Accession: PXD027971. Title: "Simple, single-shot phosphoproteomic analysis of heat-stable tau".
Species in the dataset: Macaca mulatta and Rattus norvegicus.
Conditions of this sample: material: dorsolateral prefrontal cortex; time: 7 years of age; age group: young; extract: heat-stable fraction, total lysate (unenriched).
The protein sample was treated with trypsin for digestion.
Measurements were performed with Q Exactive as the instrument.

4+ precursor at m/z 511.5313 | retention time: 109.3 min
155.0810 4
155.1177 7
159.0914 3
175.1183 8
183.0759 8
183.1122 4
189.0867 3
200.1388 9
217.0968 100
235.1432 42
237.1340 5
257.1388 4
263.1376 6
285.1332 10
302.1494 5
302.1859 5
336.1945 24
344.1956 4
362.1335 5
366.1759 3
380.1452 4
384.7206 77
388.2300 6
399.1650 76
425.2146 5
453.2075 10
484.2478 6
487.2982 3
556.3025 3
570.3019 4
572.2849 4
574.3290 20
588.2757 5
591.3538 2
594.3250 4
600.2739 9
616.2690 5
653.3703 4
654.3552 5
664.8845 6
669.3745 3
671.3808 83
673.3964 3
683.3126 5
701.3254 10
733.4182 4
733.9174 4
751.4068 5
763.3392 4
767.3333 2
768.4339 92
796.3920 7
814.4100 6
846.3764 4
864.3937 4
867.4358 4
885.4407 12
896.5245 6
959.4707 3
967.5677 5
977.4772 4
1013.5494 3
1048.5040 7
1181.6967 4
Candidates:
- VYSEVHFTLAKPPSVVNR, very high, 99%
Modifications: none
Chemical formula: C94H147N25O26
Monoisotopic mass: 2042.0949 Da
Explained intensity: 57%
Bonds covered: 12 of 17
Residues whose order the peaks leave open: V1-Y2, S3-V5, T8-L9, V16-N17
Fragment assignments: 175.1183: y1 | 200.1388: internal-AK | 235.1432: a2 | 237.1340: internal-VH | 257.1388: internal-HF-28 | 263.1376: b2 | 285.1332: internal-HF | 336.1945: y6^2 | 362.1335: internal-YSE-18 | 366.1759: internal-EVH | 380.1452: internal-YSE | 384.7206: y7^2 | 388.2300: y3 | 453.2075: internal-SEVH | 487.2982: y4 | 574.3290: y5 | 591.3538: y11^2 | 594.3250: y16^3 | 653.3703: y6-18 | 654.3552: y6-17 | 664.8845: y12^2 | 671.3808: y6 | 733.4182: y13^2 | 733.9174: y13^2 isotope | 751.4068: y7-17 | 768.4339: y7 | 896.5245: y8 | 967.5677: y9 | 1181.6967: y11